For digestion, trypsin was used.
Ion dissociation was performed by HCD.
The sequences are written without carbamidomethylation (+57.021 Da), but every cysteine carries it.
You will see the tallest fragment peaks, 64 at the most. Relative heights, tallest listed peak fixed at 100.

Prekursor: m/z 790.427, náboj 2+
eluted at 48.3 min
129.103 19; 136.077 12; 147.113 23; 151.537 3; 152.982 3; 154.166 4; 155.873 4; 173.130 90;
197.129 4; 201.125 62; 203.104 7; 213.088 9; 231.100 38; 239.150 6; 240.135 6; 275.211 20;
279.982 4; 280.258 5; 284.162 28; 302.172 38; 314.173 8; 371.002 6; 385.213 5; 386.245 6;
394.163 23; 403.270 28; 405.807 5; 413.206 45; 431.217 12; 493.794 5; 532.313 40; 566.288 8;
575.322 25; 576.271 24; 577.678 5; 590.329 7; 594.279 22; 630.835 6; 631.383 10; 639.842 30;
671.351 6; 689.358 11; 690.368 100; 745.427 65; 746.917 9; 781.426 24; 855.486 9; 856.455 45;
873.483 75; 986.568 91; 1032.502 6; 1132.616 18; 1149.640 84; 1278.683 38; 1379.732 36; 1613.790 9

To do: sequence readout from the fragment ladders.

Precursor m/z 790.427, charge 2+, neutral mass 1578.839 Da.

y series (read from the C-terminus; start 19.018, water plus a proton):
y1 147.113: +128.095 = K
y2 275.211: +128.098 = K
y3 403.270: +128.059 = Q
y4 532.313: +129.043 = E
y5 631.383: +99.070 = V
y6 745.427: +114.044 = N
y7 873.483: +128.056 = Q
y8 986.568: +113.085 = L/I
y9 1149.640: +163.072 = Y
y10 1278.683: +129.043 = E
y11 1379.732: +101.049 = T
Remaining mass between the last y ion and MH+: 200.11 = a gap (could be L/I + S, or T + V, in either order)

b series, read from the N-terminus, starting from a proton (1.007):
b2 201.125: +200.118 = a gap (could be L/I + S, or T + V, in either order)
b3 302.172: +101.047 = T
b4 431.217: +129.045 = E
b5 594.279: +163.062 = Y

Reading, N- to C-terminus: (200.118 Da)TEYLQNVEQKK (unresolved stretches are given as masses). L stands for leucine or isoleucine, which have the same mass.

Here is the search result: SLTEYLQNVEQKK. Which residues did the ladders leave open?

- SL: calculated 200.116, observed 200.118
Whole peptide: calculated 1578.825 Da, measured 1578.839.

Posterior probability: 0.99
Interpreted peaks: 129.10 [y1-18], 136.08 [immonium Y], 147.11 [y1], 173.13 [a2], 201.13 [b2], 203.10 [internal TE-28], 213.09 [internal TE-18], 231.10 [internal TE], 275.21 [y2], 284.16 [b3-18], 302.17 [b3], 386.25 [y3-17], 394.16 [internal TEY], 403.27 [y3], 413.21 [b4-18], 431.22 [b4], 493.79 [y8^2], 532.31 [y4], 566.29 [a5], 575.32 [y9^2], 576.27 [b5-18], 594.28 [b5], 630.84 [y10-18^2], 631.38 [y5], 639.84 [y10^2], 689.36 [b6-18], 690.37 [y11^2], 745.43 [y6], 746.92 [y12^2], 781.43 [parent-18^2], 855.49 [y7-18], 856.46 [y7-17], 873.48 [y7], 986.57 [y8], 1132.62 [y9-17], 1149.64 [y9], 1278.68 [y10], 1379.73 [y11]